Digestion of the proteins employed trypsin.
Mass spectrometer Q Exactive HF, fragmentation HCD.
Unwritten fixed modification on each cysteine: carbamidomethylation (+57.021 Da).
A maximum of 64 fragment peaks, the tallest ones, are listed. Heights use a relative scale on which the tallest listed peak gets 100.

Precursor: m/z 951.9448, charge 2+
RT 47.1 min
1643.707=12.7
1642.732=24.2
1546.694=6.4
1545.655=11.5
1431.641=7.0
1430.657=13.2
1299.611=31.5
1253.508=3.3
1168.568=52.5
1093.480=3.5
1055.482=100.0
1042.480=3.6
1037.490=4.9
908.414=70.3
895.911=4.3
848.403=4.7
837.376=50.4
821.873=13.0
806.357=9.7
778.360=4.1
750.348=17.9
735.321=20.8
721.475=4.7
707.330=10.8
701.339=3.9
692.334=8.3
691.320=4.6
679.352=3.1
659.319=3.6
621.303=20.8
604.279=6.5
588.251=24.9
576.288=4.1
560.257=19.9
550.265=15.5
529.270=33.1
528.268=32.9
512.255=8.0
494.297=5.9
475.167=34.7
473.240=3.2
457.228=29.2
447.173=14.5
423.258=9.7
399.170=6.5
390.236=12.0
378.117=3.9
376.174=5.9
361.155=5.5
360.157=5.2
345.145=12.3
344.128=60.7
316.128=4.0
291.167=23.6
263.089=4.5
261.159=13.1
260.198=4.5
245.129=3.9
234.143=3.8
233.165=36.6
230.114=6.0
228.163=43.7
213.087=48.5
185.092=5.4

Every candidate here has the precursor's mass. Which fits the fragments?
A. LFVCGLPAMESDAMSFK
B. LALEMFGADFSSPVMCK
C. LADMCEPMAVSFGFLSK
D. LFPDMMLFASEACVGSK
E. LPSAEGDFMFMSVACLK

D, that is, LFPDMMLFASEACVGSK. The b and y ion matches total 4 for A, 0 for B, 2 for C, 19 for D and 2 for E.

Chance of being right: 99%
Ion assignments: y2 at 234.143, y3 at 291.167, y4 at 390.236, y5 at 550.265, y6 at 621.303, y7 at 750.348, y8 at 837.376, y9 at 908.414, y10 at 1055.482, y11 at 1168.568, y12 at 1299.611, y13 at 1430.657, y15 at 1642.732, y15^2 at 821.873, b2 at 261.159, b4 at 473.240, b5 at 604.279, b6 at 735.321, b7 at 848.403, a2 at 233.165, a5 at 576.288, a6 at 707.330, int(PD-CO) at 185.092, int(PD) at 213.087, int(FP) at 245.129, int(MM) at 263.089, int(PDM) at 344.128, int(FPD) at 360.157, int(MML) at 376.174, int(DMM) at 378.117, int(PDMM) at 475.167, int(PDMML) at 588.251